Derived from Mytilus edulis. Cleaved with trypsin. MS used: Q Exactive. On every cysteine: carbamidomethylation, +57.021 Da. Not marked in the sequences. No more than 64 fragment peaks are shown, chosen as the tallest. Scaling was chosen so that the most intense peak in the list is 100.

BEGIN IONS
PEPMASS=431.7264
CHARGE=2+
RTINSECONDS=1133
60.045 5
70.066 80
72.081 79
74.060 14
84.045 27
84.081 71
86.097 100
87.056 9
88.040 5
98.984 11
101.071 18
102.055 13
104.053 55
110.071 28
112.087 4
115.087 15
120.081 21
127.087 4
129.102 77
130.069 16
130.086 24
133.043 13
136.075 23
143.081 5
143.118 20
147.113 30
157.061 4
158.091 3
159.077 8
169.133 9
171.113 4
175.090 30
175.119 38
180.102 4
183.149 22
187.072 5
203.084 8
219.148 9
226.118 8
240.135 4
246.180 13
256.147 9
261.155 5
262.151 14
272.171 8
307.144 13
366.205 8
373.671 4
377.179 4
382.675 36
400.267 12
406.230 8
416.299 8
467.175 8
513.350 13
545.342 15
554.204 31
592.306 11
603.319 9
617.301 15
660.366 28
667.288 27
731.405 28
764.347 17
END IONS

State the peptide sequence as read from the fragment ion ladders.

Precursor: m/z 431.7264; charge: 2+; neutral mass: 861.438 Da.

y ions, from the C-terminus, starting at water plus a proton (19.018):
y1 175.119: +156.101 = R
y3 416.299: +241.180 = a gap (could be K + L/I, in either order)
y4 545.342: +129.043 = E
y5 660.366: +115.024 = D
y6 731.405: +71.039 = A
From the final y ion to the full peptide (MH+): 131.04 = M

These singly charged ions give only part of the sequence: MADE<241.180>R.

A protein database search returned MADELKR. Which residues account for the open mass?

Gap 241.180 -> LK (241.179)
Calculated mass 861.438 Da; observed 861.438 Da.

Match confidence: almost certain, 98%
Peak labels: 175.119 is y1 | 416.299 is y3 | 545.342 is y4 | 660.366 is y5 | 731.405 is y6 | 366.205 is y6^2+ | 203.084 is b2 | 158.091 is y1-17 | 175.090 is a2 | 84.045 is Imm-E-18 | 84.081 is Imm-K-17 | 86.097 is Imm-L/I | 88.040 is Imm-D | 102.055 is Imm-E | 104.053 is Imm-M | 112.087 is Imm-R-17
Likely also present: VPLSCCK (2+, m/z 432.21): 147.113 is y1 | 307.144 is y2 | 467.175 is y3 | 554.204 is y4 | 667.288 is y5 | 764.347 is y6